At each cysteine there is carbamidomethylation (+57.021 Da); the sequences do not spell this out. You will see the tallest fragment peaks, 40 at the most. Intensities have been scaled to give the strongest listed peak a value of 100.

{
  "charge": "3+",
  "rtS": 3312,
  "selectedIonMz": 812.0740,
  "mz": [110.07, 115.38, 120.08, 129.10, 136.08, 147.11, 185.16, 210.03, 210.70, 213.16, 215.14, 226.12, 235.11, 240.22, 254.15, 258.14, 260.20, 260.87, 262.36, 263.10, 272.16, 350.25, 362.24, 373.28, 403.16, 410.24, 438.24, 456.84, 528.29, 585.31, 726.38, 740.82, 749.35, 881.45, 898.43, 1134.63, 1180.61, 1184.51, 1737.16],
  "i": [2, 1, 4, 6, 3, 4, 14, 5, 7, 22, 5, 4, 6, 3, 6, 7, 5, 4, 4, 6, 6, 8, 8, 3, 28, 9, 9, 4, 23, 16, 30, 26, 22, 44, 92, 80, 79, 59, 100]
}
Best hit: IVITGIGICSVHGNDPDTFYQK
Estimated probability: 0.90
Mods: only the fixed ones
Calculated mass: 2433.1998 Da
Intensity explained: 33%
From protein: 3-oxoacyl-[acyl-carrier-protein] synthase (CHLRE_11g467723v5, A0A2K3D7U3)
Location: 39-60
Protein's organism: Chlamydomonas reinhardtii
Matched peaks: [(110.07, "immonium H"), (120.08, "immonium F"), (129.10, "y1-H2O"), (136.08, "immonium Y"), (147.11, "y1"), (185.16, "a2"), (213.16, "b2"), (254.15, "int ITG-H2O"), (258.14, "y2-NH3"), (272.16, "int ITG"), (438.24, "y3"), (585.31, "y4"), (898.43, "y7"), (1184.51, "y10")]

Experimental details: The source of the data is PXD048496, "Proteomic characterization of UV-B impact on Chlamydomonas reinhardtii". Sample origin: Chlamydomonas reinhardtii. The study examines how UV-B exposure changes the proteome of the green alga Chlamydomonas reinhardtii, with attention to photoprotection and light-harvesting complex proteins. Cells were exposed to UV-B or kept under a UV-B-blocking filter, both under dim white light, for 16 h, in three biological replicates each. Sample conditions: material: cells, membrane-enriched pellet; treatment: UV-B; time: 16 h; medium: High Salt Medium. Protease for the digest: trypsin. Tandem mass spectra were obtained on Q Exactive HF.